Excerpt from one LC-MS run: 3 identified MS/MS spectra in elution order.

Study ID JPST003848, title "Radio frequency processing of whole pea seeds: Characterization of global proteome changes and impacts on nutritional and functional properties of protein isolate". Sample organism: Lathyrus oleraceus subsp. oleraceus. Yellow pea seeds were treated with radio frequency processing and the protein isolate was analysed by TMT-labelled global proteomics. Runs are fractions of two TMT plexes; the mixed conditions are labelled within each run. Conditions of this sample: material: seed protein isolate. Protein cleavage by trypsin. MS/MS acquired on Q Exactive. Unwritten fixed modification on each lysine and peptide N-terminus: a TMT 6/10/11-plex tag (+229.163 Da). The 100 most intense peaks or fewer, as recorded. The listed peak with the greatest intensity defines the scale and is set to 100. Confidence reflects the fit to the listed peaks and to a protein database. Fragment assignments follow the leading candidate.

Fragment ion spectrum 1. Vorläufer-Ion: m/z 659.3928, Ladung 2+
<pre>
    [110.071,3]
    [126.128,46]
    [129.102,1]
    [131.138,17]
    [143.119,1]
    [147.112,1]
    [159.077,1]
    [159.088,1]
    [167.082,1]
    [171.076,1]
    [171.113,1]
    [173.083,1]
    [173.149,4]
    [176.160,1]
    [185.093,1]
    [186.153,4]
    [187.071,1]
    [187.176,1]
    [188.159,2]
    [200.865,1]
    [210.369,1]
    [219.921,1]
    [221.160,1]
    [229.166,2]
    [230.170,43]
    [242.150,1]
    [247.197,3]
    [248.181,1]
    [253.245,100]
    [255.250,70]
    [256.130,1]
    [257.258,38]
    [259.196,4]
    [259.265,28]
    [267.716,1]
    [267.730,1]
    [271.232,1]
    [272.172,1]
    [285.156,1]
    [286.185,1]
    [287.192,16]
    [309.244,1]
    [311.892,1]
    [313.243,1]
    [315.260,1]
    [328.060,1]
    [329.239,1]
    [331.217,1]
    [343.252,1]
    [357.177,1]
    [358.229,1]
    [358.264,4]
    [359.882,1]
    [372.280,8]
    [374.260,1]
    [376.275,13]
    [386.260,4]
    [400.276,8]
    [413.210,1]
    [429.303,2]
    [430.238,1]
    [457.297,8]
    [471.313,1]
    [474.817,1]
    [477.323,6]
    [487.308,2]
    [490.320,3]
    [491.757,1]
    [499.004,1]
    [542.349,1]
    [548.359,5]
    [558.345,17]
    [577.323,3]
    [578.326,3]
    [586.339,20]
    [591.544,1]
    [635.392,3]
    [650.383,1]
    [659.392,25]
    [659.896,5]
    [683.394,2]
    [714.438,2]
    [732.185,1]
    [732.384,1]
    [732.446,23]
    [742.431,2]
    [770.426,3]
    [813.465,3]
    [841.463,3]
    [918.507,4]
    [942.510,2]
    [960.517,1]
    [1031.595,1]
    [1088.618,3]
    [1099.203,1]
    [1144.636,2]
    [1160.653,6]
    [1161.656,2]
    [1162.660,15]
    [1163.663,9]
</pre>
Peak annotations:
m/z 126.128: tag reporter
m/z 131.138: tag reporter
m/z 230.170: whole tag
m/z 256.130: int. PSA
m/z 259.196: a1
m/z 287.192: b1
m/z 357.177: int. PSAT
m/z 358.264: y1-H2O
m/z 372.280: a2
m/z 376.275: y1
m/z 400.276: b2
m/z 429.303: a3
m/z 457.297: b3
m/z 477.323: y2
m/z 548.359: y3
m/z 558.345: a4
m/z 586.339: b4
m/z 635.392: y4
m/z 650.383: parent-H2O²⁺
m/z 659.392: parent²⁺
m/z 659.896: parent²⁺ 13C
m/z 683.394: b5
m/z 714.438: y5-H2O
m/z 732.446: y5
m/z 742.431: a6
m/z 770.426: b6
m/z 813.465: a7
m/z 841.463: b7
m/z 918.507: y7
m/z 942.510: b8
m/z 1031.595: y8
Sequences that fit:
* GLGEPSATK - 99%
PTMs: only the fixed ones
Molecular formula: C52[13C]8H102N12[15N]2O18
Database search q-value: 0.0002

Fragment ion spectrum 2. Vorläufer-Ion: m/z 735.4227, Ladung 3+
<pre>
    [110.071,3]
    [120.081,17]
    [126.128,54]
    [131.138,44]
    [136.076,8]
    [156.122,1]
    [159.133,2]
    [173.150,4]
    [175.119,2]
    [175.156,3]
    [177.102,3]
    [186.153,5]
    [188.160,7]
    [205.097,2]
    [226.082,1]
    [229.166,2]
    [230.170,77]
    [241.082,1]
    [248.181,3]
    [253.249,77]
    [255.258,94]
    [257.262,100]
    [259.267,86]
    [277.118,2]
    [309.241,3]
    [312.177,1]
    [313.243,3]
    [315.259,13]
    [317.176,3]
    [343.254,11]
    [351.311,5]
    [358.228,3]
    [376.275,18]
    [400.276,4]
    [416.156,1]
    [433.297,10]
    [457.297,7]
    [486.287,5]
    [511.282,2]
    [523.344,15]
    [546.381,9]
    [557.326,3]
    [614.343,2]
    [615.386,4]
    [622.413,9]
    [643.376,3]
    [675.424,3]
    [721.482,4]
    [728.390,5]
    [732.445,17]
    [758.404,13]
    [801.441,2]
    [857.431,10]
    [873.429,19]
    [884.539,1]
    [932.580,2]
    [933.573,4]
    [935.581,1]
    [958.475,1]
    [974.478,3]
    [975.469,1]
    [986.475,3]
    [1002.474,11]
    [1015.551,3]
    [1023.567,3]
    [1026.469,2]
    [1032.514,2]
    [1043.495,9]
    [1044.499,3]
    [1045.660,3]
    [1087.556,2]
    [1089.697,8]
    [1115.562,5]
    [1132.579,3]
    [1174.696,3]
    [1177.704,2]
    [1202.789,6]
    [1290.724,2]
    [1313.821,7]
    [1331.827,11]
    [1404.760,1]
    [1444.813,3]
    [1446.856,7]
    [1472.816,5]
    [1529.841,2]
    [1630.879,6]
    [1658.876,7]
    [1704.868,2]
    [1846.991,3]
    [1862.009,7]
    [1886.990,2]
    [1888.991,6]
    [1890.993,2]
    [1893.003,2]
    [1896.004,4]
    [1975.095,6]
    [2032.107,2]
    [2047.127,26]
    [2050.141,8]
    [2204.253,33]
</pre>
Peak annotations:
m/z 126.128: tag reporter
m/z 131.138: tag reporter
m/z 230.170: whole tag
m/z 315.259: a1
m/z 343.254: b1
m/z 376.275: y1
m/z 400.276: b2
m/z 416.156: int. GGWD
m/z 433.297: y2
m/z 457.297: b3
m/z 546.381: y3
m/z 615.386: a4
m/z 643.376: b4
m/z 675.424: y4
m/z 732.445: y5
m/z 758.404: b5
m/z 873.429: b6
m/z 974.478: a7
m/z 1002.474: b7
m/z 1087.556: a8
m/z 1089.697: y6
m/z 1115.562: b8
m/z 1202.789: y7
m/z 1313.821: y8-H2O
m/z 1331.827: y8
m/z 1444.813: a9
m/z 1446.856: y9
m/z 1472.816: b9
m/z 1529.841: b10
m/z 1630.879: a11
m/z 1658.876: b11
m/z 1862.009: y13
m/z 2204.253: parent
Sequences that fit:
* LGGWDDEIKGELGK - 99%
PTMs: only the fixed ones
Molecular formula: C91[13C]12H165N20[15N]3O29
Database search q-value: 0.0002

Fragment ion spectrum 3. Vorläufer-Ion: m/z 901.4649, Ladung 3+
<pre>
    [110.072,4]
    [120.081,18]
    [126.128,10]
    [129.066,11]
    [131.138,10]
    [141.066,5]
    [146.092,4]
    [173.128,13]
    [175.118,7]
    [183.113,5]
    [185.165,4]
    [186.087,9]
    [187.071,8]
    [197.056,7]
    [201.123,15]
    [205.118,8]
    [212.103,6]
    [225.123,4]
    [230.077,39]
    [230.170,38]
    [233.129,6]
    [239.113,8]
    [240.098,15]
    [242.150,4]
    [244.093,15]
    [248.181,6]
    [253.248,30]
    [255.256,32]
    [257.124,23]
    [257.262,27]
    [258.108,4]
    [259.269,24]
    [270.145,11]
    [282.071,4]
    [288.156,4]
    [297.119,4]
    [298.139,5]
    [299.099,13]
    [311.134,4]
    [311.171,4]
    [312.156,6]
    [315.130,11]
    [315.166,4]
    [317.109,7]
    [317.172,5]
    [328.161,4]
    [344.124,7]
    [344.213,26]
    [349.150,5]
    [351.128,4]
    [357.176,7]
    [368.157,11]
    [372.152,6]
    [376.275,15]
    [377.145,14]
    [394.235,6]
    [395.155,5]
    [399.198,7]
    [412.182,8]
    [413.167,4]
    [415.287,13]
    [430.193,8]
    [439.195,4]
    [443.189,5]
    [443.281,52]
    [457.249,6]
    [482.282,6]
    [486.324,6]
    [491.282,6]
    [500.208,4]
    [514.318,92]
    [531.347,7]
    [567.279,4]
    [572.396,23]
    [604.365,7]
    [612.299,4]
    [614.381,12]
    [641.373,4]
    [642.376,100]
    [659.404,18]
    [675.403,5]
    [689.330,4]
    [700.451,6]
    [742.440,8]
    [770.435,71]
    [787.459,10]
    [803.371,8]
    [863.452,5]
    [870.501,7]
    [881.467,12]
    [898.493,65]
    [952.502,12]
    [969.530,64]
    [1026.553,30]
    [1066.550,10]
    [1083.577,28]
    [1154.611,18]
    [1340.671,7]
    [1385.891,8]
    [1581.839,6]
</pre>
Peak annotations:
m/z 126.128: tag reporter
m/z 129.066: int. AG
m/z 131.138: tag reporter
m/z 173.128: int. LS-CO
m/z 183.113: int. LS-H2O
m/z 186.087: int. AGG
m/z 187.071: int. AD
m/z 201.123: int. LS
m/z 205.118: y2
m/z 230.077: int. ND
m/z 230.170: whole tag
m/z 242.150: int. QL
m/z 244.093: int. DQ
m/z 257.124: int. QQ
m/z 258.108: int. AAD
m/z 270.145: int. LSS-H2O
m/z 288.156: int. LSS
m/z 299.099: int. NDS-H2O
m/z 315.130: int. ADQ
m/z 315.166: int. SLN
m/z 317.109: int. NDS
m/z 328.161: int. AQQ
m/z 344.213: b1
m/z 357.176: int. DQL
m/z 415.287: a2
m/z 430.193: int. SLND
m/z 443.281: b2
m/z 486.324: a3
m/z 514.318: b3
m/z 614.381: a4
m/z 642.376: b4
m/z 742.440: a5
m/z 770.435: b5
m/z 870.501: a6
m/z 881.467: b6-NH3
m/z 898.493: b6
m/z 952.502: b7-NH3
m/z 969.530: b7
m/z 1026.553: b8
m/z 1066.550: b9-NH3
m/z 1083.577: b9
m/z 1154.611: b10
m/z 1340.671: b12
Sequences that fit:
* NVAQQQAGGAADQLSSLSLNDSLVS - 99%
PTMs: only the fixed ones
Molecular formula: C109[13C]4H189N32[15N]O43
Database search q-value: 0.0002